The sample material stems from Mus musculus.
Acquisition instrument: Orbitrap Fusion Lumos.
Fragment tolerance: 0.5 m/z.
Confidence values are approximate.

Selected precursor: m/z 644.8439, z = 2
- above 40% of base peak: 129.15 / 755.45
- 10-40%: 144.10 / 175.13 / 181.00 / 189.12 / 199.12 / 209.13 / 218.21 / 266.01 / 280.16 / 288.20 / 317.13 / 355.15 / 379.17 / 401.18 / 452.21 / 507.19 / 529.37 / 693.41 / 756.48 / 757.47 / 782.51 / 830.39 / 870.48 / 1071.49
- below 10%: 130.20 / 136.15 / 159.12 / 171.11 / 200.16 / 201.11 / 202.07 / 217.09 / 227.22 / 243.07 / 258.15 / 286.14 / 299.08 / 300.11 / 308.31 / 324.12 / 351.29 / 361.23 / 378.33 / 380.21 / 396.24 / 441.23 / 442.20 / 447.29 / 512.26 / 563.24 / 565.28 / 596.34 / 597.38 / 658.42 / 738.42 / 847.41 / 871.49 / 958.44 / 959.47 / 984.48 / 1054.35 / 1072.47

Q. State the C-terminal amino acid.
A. Alanine (A).

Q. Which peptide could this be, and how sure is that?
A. [Ammonia-loss]-QPVAQWHQLKA
Probability correct: 99%

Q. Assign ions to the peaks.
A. {"imm(W)": 159.12, "a2+": 181.00, "y2-NH3+": 201.11, "b2+": 209.13, "y2+": 218.21, "a3+": 280.16, "b3+": 308.31, "a4+": 351.29, "b4-H2O+": 361.23, "b4+": 379.17, "y4-H2O+": 441.23, "b5+": 507.19, "y5+": 596.34, "b6+": 693.41, "y6+": 782.51, "b7+": 830.39, "b8+": 958.44, "b9+": 1071.49, "b9+ isotope": 1072.47}

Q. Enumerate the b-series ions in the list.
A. b2, b3, b4, b5, b6, b7, b8 and b9.